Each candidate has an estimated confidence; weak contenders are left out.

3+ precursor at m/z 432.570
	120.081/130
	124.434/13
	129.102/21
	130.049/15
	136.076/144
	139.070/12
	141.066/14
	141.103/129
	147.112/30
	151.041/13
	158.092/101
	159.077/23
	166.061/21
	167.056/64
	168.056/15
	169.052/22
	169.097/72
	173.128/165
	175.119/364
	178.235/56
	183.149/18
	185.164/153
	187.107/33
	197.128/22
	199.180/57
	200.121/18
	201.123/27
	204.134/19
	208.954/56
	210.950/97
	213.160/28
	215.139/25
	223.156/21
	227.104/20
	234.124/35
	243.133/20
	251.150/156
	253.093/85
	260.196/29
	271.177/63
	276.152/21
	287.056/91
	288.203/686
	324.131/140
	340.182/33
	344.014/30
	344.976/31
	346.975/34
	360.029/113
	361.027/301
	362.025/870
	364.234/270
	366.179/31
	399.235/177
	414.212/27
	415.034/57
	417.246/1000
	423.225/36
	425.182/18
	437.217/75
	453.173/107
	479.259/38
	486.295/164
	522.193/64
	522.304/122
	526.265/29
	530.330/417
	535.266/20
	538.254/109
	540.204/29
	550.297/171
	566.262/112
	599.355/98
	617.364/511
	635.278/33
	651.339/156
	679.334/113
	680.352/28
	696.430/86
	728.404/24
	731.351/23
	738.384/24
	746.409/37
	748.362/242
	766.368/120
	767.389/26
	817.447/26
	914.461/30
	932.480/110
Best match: ILHN(+0.98)AESLELR
Assignment confidence: 99%
Chemical formula: C56H94N16O19 | Intensity explained: 60% | Neutral mass: 1294.688 Da
Peaks accounted for:
158.092  y1-NH3
173.128  int(SL-CO)
175.119  y1
199.180  a2
200.121  y3-H2O++
201.123  int(SL)
215.139  int(LE-CO)
223.156  int(LH-CO)
243.133  int(LE)
251.150  int(LH)
253.093  int(HN(+0.98))
271.177  y2-NH3
288.203  y2
324.131  int(HN(+0.98)A)
364.234  b3
366.179  int(LHN(+0.98))
399.235  y3-H2O
417.246  y3
437.217  int(LHN(+0.98)A)
453.173  int(HN(+0.98)AE)
479.259  b4
522.304  a5
526.265  y9-H2O++
530.330  y4
535.266  y9++
550.297  b5
599.355  y5-H2O
617.364  y5
679.334  b6
728.404  y6-H2O
738.384  a7
746.409  y6
748.362  b7-H2O
766.368  b7
817.447  y7
914.461  y8-H2O
932.480  y8

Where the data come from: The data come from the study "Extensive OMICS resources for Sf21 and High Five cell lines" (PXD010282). Species listed for the study: Spodoptera frugiperda and Trichoplusia ni. Proteins were proteolysed with trypsin. Charge deconvolution was applied to those fragments whose charge was readable.